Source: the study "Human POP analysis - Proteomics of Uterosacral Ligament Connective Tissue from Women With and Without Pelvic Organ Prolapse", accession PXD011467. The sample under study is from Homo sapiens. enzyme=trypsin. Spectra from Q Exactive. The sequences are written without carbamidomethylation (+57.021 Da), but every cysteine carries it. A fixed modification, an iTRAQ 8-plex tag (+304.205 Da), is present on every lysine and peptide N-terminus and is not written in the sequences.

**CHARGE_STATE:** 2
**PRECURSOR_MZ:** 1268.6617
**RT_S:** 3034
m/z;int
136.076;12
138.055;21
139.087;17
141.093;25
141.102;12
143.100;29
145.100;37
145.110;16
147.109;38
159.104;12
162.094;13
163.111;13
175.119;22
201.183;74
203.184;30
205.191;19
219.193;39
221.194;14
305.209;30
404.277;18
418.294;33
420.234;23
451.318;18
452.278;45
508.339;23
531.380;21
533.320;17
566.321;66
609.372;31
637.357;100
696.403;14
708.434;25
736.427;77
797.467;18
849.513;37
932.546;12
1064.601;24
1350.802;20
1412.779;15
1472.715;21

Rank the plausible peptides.
1. FNAVLTNPQGDYDTSTGK | 0.99

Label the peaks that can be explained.
451.318 = y1, 508.339 = y2, 797.467 = y5, 1472.715 = y11, 452.278 = b1, 566.321 = b2, 637.357 = b3, 736.427 = b4, 849.513 = b5, 1064.601 = b7, 932.546 = b6-H2O, 609.372 = a3, 708.434 = a4, 136.076 = immonium Y

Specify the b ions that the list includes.
b1, b2, b3, b4, b5 and b7.

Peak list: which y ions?
y1, y2, y5 and y11.

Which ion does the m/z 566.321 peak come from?
m/z 566.321 is assigned as b2, that is, the first 2 residues (FN), charge 1+.